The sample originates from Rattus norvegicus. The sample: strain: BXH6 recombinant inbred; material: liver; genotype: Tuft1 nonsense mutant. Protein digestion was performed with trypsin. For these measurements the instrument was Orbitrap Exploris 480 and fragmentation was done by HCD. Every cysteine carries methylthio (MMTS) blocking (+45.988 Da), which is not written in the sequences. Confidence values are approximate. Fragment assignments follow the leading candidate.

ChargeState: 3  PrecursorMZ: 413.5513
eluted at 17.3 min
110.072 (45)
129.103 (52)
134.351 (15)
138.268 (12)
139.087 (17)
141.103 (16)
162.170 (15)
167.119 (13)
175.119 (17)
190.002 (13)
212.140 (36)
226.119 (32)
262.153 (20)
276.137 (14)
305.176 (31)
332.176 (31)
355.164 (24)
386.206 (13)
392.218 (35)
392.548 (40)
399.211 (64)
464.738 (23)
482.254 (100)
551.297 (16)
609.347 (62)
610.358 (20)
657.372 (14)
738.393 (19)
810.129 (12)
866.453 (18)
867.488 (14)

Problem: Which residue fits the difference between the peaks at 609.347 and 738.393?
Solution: Subtraction gives 129.046, which matches the residue mass of glutamate (E) (129.043).

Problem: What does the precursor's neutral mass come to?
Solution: With 1.00728 as the proton mass, (m/z − 1.00728) × 3 = 1237.632 Da.

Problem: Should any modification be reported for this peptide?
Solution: Yes. Modification(s): oxidation on M1.

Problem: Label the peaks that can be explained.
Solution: 175.119 is y1 +R, 262.153 is y2 +S, 399.211 is y3 +H, 609.347 is y5 +PI, 305.176 is y5++, 738.393 is y6 +E, 866.453 is y7 +Q, 482.254 is y8++ +P, 276.137 is b2 +M(ox)K, 212.140 is b2-CH4SO, 355.164 is b6-H2O++, 392.218 is p-CH4SO+++, 226.119 is int PQ, 110.072 is Imm-H

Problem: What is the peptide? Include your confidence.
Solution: M(ox)KPQEPIHSR, near certain, 99%

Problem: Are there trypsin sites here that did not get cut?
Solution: No.

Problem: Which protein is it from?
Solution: Phosphatidylinositol-3,5-bisphosphate 3-phosphatase MTMR2 (Mtmr2, A6JN73), residues 587 to 596.

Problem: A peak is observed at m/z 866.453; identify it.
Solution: m/z 866.453 is labelled y7, which refers to the last 7 residues (QEPIHSR), charge 1+.